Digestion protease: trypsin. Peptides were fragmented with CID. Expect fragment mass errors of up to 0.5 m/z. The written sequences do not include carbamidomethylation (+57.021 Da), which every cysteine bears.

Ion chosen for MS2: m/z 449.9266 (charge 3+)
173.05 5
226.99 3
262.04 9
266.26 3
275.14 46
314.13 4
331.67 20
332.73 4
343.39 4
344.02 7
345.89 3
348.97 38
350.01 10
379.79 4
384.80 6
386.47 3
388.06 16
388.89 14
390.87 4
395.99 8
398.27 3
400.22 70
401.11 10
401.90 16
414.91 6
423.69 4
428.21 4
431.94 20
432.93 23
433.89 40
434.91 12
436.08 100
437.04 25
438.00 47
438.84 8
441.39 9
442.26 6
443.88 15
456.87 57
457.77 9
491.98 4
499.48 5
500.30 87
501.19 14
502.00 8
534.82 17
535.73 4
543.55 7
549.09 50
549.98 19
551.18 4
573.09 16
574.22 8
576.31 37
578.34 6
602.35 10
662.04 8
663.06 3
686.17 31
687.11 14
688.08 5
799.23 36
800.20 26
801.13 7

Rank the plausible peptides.
SGPFLAIIISSSR, probability 0.99

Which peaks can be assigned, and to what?
262.04 [y2], 275.14 [y5 2+], 331.67 [y6 2+], 348.97 [y3], 350.01 [y3 isotope], 388.06 [y7 2+], 400.22 [b8 2+], 423.69 [y8 2+], 436.08 [y4], 437.04 [y4 isotope], 443.88 [parent-H2O 3+], 456.87 [b9 2+], 500.30 [b10 2+], 534.82 [b11-H2O 2+], 549.09 [y5], 549.98 [y5 isotope], 573.09 [b6], 574.22 [b6 isotope], 602.35 [y11 2+], 686.17 [b7], 687.11 [b7 isotope], 799.23 [b8]

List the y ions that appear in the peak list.
y2, y3, y4, y5, y6, y7, y8 and y11.

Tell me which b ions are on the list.
b6, b7, b8, b9 and b10.